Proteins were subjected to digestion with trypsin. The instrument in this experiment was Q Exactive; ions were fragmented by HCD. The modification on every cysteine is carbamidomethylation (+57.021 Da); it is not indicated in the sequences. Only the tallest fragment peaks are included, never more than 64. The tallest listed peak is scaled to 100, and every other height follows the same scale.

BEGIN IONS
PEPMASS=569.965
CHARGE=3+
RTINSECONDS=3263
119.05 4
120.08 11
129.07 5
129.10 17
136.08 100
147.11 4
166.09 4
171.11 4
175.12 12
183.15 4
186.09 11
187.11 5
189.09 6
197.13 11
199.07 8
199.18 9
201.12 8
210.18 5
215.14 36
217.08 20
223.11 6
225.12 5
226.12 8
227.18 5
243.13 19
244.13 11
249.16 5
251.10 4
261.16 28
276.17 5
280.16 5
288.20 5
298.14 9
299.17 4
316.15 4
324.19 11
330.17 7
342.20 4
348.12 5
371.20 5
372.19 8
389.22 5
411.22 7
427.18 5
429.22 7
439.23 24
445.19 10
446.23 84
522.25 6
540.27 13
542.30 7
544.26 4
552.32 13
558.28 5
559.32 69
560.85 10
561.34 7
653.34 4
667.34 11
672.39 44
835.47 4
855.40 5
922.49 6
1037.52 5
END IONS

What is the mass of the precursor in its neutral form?
1706.873 Da, obtained as 3 × (m/z − 1.00728).

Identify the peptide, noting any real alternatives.
EIVSELDSYIIGQNK - confident, 99%

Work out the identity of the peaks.
immonium Y at 136.08 | y4 at 446.23 | y5 at 559.32 | a2 at 215.14 | y2 at 261.16 | internal-SE at 217.08 | b2 at 243.13 | y1-H2O at 129.10 | b5-H2O at 540.27 | b3-H2O at 324.19 | internal-GQ at 186.09 | y2-NH3 at 244.13 | internal-SELD at 445.19 | internal-VSE-H2O at 298.14 | internal-II-CO at 199.18 | internal-SE-H2O at 199.07 | y3-NH3 at 372.19 | y5-NH3 at 542.30 | b4-H2O at 411.22 | internal-SEL at 330.17 | y8 at 922.49 | internal-SE-CO at 189.09 | internal-SY-CO at 223.11 | b2-H2O at 225.12 | b8-H2O at 855.40 | y5²⁺ at 280.16 | internal-II at 227.18 | y3 at 389.22 | internal-VS at 187.11 | y3-H2O at 371.20 | y9 at 1037.52 | b5 at 558.28 | internal-VSE at 316.15 | internal-IGQ at 299.17 | internal-IG at 171.11 | y7 at 835.47 | b3 at 342.20 | b6-H2O at 653.34 | internal-SY at 251.10 | y1 at 147.11

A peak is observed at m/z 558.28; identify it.
The signal at m/z 558.28 is annotated b5: the first 5 residues (EIVSE), charge 1+.

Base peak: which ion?
Assignment for m/z 136.08: immonium Y, i.e. the immonium ion of tyrosine.